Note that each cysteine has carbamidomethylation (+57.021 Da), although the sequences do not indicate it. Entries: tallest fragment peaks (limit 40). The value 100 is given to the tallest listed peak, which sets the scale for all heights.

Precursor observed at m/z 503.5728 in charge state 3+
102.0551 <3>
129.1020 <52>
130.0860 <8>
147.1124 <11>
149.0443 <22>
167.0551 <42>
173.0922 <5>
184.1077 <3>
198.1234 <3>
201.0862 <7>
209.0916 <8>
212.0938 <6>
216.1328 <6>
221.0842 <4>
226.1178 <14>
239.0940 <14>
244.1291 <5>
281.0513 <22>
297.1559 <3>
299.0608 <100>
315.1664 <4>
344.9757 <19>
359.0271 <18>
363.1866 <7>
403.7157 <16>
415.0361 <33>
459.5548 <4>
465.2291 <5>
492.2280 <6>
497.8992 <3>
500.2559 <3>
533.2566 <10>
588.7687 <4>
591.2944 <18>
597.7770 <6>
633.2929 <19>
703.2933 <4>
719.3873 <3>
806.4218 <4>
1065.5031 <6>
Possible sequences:
1. DKAEGSDSKVESEK 0.99
Modifications: none; Chemical formula: C60H101N17O28; Monoisotopic mass: 1507.7002 Da; Precursor error: -2.4 ppm; Matched intensity: 42%; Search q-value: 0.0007
Annotation: 129.1020: y1-H2O, 633.2929: y12^2, 591.2944: y5, 403.7157: y7^2, 226.1178: b2-H2O, 147.1124: y1, 533.2566: y10^2, 130.0860: y1-NH3, 363.1866: y3, 1065.5031: y10, 492.2280: y4, 597.7770: y11^2, 216.1328: a2, 173.0922: y3-H2O^2, 465.2291: y13^3, 244.1291: b2, 588.7687: y11-H2O^2, 806.4218: y7, 703.2933: b7, 315.1664: b3, 297.1559: b3-H2O, 497.8992: parent-NH3^3, 719.3873: y6, 102.0551: immonium E

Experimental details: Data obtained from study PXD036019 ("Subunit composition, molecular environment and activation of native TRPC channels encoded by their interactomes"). The study covers Mus musculus and Rattus norvegicus. Experimental condition: material: brain plasma membrane-enriched fraction; genotype: TRPC1 knockout; treatment: affinity purification with anti-TRPC1 antibodies (1A+1B); extract: solubilised in ComplexioLyte CL-91. Proteins were subjected to digestion with trypsin.